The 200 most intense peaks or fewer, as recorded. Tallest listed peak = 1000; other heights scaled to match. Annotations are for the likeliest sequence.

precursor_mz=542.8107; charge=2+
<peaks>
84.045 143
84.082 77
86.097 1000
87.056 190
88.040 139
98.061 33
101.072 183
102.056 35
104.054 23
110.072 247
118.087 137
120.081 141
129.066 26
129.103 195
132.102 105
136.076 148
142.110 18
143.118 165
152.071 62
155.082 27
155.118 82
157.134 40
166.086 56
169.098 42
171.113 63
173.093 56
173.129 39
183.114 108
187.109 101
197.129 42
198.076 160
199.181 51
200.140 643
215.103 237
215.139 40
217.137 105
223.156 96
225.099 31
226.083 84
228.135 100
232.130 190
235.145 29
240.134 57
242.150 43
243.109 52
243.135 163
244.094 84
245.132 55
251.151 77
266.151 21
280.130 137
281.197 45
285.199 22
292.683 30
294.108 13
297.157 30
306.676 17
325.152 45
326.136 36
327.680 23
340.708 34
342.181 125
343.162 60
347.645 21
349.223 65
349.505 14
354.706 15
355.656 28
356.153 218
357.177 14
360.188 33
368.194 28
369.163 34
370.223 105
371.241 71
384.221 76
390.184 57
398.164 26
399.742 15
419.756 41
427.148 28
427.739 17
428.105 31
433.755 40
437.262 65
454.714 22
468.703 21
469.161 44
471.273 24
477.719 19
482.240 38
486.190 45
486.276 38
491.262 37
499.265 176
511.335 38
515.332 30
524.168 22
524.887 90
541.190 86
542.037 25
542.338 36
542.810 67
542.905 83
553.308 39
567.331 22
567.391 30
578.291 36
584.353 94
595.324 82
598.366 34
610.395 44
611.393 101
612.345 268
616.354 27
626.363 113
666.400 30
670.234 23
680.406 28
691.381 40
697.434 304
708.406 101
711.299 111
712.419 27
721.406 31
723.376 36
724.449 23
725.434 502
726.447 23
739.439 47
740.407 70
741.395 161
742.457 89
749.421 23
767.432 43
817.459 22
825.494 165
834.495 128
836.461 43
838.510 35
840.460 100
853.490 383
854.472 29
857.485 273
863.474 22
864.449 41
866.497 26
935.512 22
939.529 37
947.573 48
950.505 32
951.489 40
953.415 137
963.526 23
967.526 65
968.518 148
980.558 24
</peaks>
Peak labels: 118.09 (y1 +V); 232.13 (y2 +N); 360.19 (y3 +Q); 742.46 (y6 +RLI); 857.49 (y7 +D); 228.14 (b2 +NL); 343.16 (b3 +D); 499.27 (b4 +R); 612.35 (b5 +L); 306.68 (b5++); 725.43 (b6 +I); 853.49 (b7 +Q); 967.53 (b8 +N); 215.10 (y2-NH3); 342.18 (y3-H2O); 840.46 (y7-NH3); 325.15 (b3-H2O); 326.14 (b3-NH3); 482.24 (b4-NH3); 595.32 (b5-NH3); 708.41 (b6-NH3); 354.71 (b6-NH3++); 836.46 (b7-NH3); 950.51 (b8-NH3); 87.06 (a1); 200.14 (a2); 584.35 (a5); 697.43 (a6); 825.49 (a7); 542.81 (prec++); 242.15 (int. IQ); 243.11 (int. QN); 511.34 (int. RLIQ); 84.05 (immonium Q-NH3); 86.10 (immonium L/I); 88.04 (immonium D); 101.07 (immonium Q)
ID: NLDRLIQNV
Est. probability: 0.99
Mods: none
Formula: C46H81N15O15
Mass error: +2.9 ppm
Cleavages seen: 7 of 8
Protein match: Syntaxin-binding protein 3 (STXBP3, O00186)
Protein positions: 422-430
Measured neutral mass: 1083.607 Da
Order not shown by the fragments: N1-L2

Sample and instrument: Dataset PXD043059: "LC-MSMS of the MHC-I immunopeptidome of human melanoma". Species: Homo sapiens. Experimental condition: extract: MHC class I immunoprecipitated peptides. The peptides were analyzed without enzymatic digestion. Instrument for these spectra: orbitrap.